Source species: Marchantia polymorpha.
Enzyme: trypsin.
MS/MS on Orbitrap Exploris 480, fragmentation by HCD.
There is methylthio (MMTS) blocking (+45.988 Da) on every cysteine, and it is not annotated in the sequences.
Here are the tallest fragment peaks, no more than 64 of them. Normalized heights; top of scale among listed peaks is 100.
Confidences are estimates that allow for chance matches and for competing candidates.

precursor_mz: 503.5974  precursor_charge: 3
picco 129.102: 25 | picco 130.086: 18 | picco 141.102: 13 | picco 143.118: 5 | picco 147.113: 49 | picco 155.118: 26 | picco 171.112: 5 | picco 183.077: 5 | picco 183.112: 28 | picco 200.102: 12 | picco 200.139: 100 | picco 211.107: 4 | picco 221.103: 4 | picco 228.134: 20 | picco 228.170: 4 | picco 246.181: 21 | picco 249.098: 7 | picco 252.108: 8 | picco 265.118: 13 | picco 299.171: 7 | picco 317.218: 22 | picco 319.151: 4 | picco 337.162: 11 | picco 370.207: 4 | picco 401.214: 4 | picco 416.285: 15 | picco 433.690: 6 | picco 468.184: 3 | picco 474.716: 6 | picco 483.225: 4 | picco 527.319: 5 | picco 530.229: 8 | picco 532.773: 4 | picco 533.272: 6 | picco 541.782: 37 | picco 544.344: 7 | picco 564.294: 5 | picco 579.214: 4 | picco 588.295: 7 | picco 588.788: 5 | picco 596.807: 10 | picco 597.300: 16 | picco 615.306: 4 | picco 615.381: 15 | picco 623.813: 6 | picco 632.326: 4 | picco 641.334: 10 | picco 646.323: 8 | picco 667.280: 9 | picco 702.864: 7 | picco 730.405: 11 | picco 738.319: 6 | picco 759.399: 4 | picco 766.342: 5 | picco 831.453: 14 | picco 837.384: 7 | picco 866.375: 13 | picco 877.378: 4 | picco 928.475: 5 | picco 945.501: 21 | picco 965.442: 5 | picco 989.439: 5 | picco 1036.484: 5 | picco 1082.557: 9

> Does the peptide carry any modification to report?
No reportable modification.

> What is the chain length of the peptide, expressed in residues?
Peptide length = 14 residues.

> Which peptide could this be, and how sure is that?
NLAQHNTDAQVAVK (confidence 99%)

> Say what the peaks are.
129.102 y1-H2O, 130.086 y1-NH3, 143.118 internal VA-CO, 147.113 y1, 171.112 internal VA, 200.102 internal AQ, 200.139 a2, 211.107 b2-NH3, 228.134 b2, 228.170 y2-H2O, 246.181 y2, 252.108 internal HN, 299.171 b3, 317.218 y3, 337.162 internal AQH, 370.207 internal AQVA, 416.285 y4, 468.184 internal HNTD, 474.716 b9-NH3^2, 483.225 b9^2, 527.319 y5-NH3, 532.773 y10-H2O^2, 533.272 y10-NH3^2, 541.782 y10^2, 544.344 y5, 564.294 b5, 596.807 y11-H2O^2, 597.300 y11-NH3^2, 615.381 y6, 632.326 y12-H2O^2, 641.334 y12^2, 730.405 y7, 831.453 y8, 877.378 b8-NH3, 928.475 y9-NH3, 945.501 y9, 965.442 b9, 1082.557 y10

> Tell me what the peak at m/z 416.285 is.
The peak at m/z 416.285 is assigned to y4, which represents the last 4 residues (VAVK), charge 1+.